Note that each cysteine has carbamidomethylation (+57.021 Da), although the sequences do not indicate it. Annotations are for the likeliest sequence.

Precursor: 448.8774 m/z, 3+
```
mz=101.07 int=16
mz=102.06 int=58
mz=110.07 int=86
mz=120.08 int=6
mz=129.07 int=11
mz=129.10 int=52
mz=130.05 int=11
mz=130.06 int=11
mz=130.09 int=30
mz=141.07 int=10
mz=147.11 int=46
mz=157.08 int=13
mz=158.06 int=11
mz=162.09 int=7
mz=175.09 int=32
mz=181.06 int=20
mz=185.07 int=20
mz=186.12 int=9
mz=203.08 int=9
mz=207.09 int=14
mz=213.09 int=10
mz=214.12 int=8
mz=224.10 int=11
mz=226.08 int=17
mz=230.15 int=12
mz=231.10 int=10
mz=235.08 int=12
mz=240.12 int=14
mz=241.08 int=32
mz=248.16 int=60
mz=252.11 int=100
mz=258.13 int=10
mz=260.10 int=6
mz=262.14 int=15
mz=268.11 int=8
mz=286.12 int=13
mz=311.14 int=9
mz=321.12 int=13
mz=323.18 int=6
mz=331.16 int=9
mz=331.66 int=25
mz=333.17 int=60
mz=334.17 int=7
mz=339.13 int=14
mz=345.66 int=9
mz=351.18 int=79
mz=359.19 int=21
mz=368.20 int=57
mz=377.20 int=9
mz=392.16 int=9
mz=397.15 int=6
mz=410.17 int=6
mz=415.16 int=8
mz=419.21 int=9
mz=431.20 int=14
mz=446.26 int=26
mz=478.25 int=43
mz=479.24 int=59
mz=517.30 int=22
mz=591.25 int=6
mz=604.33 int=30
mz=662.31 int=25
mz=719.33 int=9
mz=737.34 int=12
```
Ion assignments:
- y1 +K, 147.11
- y2 +T, 248.16
- y3 +E, 377.20
- y4 +T, 478.25
- y6 +GW[Oxidation], 737.34
- b2 +HN, 252.11
- b3 +V, 351.18
- b4 +Q, 479.24
- b4++, 240.12
- y1-H2O, 129.10
- y1-NH3, 130.09
- y2-H2O, 230.15
- y3-H2O, 359.19
- y5-H2O, 662.31
- y5-H2O++, 331.66
- y6-H2O, 719.33
- b2-NH3, 235.08
- b3-H2O, 333.17
- b5-NH3, 591.25
- a3, 323.18
- internal-NV-CO, 186.12
- internal-TE-H2O, 213.09
- internal-NV, 214.12
- internal-TE, 231.10
- internal-GW[Oxidation], 260.10
- Q immonium, 101.07
- E immonium, 102.06
- H immonium, 110.07
First choice: HNVQEGW[Oxidation]TETK, fair, 75% or something else, speculative, 25%
Precursor neutral mass: 1343.610 Da

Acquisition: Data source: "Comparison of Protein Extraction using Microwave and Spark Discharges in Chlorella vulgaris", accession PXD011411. The sample is from Chlorella vulgaris. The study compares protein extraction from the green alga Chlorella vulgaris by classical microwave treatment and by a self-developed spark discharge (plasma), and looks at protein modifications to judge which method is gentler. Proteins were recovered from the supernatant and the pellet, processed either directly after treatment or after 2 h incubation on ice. Sample details: material: whole cells; treatment: spark discharge; extract: pellet; time: directly processed. The enzyme used for digestion was trypsin. Instrument used: Q Exactive. Fragmentation used: HCD.